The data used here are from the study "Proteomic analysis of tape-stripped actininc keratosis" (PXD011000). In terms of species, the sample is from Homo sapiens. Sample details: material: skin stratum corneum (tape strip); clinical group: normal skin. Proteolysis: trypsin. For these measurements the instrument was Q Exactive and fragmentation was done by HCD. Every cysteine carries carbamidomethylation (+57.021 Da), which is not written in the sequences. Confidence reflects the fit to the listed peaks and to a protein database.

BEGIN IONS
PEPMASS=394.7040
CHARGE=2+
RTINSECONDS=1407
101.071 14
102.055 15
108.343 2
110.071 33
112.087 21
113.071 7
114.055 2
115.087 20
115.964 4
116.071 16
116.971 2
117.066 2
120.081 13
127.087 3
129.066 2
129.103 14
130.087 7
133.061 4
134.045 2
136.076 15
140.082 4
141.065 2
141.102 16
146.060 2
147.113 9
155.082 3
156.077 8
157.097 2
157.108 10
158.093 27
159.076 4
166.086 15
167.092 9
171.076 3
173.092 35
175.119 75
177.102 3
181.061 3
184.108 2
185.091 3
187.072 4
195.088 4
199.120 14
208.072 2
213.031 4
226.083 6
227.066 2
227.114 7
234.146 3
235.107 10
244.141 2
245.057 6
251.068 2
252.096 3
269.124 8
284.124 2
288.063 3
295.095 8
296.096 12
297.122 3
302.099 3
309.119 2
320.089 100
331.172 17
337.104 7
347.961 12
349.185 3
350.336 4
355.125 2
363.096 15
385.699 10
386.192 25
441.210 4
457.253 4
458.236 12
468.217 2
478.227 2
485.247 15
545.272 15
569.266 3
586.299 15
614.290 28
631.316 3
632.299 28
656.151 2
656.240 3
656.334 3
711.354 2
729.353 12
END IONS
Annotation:
y1: 175.119
y4: 458.236
y5: 545.272
y6: 632.299
b2: 244.141
b3: 331.172
b5: 485.247
b6: 614.290
y1-H2O: 157.108
y1-NH3: 158.093
y4-NH3: 441.210
b2-NH3: 227.114
b5-NH3: 468.217
a5: 457.253
a6: 586.299
p-H2O++: 385.699
p-NH3++: 386.192
PGE internal: 284.124
imm. E: 102.055
imm. R-NH3: 112.087
Possible sequences:
* RSSPGER (very high, 98%)
Modified residues: none | Chemical formula: C30H53N13O12 | Calculated mass: 787.3937 Da | Precursor mass error: -0.3 ppm | Matched intensity: 38% | Bond coverage: 5 of 6 | Termini: one end was not made by the enzyme | Residues whose order the peaks leave open: P4-G5